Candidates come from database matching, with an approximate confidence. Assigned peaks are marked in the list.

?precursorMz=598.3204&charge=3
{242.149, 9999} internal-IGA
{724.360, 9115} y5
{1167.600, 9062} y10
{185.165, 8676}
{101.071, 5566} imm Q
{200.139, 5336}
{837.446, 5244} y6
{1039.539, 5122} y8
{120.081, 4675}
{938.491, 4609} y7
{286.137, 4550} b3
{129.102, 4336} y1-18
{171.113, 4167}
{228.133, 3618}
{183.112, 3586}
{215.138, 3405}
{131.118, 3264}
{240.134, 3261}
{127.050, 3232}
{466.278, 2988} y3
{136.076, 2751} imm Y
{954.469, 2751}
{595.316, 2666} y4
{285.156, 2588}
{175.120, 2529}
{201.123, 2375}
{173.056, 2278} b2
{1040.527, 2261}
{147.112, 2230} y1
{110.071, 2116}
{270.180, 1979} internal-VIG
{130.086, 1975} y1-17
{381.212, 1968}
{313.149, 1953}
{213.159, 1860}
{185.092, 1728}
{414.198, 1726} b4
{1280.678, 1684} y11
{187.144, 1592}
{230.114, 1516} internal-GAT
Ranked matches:
1. GDLQVIGATTIEEYRK (0.99)
Modifications: none; Precursor error: +1.5 ppm; Explained intensity: 54%; Bonds covered: 12 of 15; Neutral mass: 1791.939 Da

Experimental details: In terms of species, the sample is from Prorocentrum donghaiense. Sample conditions: material: cells (field phytoplankton); setting: coastal sea, dinoflagellate bloom area; extract: tryptic peptides, high-pH reversed-phase fraction. The sample was digested using trypsin. Measured on Q Exactive HF (HCD).